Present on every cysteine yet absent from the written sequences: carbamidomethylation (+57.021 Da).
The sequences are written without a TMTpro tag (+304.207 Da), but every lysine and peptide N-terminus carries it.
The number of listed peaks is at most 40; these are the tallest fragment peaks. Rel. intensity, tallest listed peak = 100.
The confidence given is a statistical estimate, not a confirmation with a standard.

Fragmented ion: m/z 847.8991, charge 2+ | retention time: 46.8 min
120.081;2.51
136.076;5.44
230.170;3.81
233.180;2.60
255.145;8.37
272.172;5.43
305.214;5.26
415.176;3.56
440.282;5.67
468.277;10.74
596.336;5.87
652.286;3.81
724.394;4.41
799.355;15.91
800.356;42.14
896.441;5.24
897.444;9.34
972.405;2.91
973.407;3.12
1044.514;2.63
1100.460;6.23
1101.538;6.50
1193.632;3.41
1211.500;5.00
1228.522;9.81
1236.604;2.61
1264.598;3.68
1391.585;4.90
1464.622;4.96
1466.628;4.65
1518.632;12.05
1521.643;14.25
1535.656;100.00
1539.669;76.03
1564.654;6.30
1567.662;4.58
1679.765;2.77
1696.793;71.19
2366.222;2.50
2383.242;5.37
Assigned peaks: 799.355 = y6, 468.277 = b1, 255.145 = y2-NH3, 596.336 = b2, 440.282 = a1, 136.076 = imm Y, 272.172 = y2, 305.214 = whole tag, 896.441 = b5, 724.394 = b3, 652.286 = y5, 415.176 = y3-NH3, 120.081 = imm F
Candidate sequences:
  YQQGDFGYCPR: 99%
Mods: only the fixed ones | Formula: C69[13C]7H108N18[15N]2O22S | Mass error: -0.4 ppm | Cleavages seen: 6 of 10 | Observed mass: 1693.784 Da | Order not fixed by the main ion series: G4-D5, G7-C9, P10-R11

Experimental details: This one is from Rattus norvegicus. The protease here was trypsin. MS/MS acquired on Q Exactive HF.